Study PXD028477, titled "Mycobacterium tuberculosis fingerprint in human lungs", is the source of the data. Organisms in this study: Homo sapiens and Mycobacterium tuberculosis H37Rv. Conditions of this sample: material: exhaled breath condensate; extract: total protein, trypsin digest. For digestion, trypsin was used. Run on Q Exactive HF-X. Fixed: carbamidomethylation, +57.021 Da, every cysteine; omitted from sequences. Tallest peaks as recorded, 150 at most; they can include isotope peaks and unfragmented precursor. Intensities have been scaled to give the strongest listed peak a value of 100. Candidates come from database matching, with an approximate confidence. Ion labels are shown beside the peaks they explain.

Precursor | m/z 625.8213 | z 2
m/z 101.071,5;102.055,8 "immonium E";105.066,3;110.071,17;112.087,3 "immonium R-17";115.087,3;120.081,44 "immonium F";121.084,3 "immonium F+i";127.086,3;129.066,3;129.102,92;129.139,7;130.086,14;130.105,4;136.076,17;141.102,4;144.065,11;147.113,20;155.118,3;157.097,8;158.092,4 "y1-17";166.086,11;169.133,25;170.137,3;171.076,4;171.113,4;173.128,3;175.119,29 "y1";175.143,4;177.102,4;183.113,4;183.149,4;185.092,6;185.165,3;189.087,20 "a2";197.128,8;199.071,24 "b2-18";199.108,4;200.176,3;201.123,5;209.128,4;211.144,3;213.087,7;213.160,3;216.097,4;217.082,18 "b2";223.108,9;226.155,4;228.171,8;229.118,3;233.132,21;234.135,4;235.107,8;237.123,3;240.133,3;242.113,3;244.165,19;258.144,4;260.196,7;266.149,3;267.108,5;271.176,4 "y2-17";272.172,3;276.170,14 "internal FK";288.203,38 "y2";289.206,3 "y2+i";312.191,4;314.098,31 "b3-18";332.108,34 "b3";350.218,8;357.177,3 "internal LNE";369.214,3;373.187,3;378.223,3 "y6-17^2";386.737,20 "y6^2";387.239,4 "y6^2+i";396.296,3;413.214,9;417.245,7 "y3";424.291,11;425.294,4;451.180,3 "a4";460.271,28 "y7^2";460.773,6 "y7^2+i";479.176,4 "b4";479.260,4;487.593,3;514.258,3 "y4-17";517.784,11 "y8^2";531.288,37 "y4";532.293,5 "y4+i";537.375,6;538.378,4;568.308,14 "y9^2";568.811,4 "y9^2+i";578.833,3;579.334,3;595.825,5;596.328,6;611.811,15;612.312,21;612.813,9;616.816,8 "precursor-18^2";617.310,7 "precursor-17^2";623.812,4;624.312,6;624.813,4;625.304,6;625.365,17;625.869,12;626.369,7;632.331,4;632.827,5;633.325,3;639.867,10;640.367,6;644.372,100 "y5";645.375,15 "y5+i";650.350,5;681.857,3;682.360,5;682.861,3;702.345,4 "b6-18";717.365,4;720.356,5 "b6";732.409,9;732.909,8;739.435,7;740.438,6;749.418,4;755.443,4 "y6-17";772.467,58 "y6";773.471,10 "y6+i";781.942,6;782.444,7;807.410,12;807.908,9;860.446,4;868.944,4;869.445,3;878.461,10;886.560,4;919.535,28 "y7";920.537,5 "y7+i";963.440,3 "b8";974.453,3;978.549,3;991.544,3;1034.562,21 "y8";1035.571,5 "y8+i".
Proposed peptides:
1. DTDFKLNELR (firm)
Theoretical neutral mass: 1249.6303 Da; Intensity explained: 48%; Bond coverage: 9 of 9; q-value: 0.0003; Organism: Bos taurus; Neutral mass: 1249.628 Da; Residues the ladder does not order: none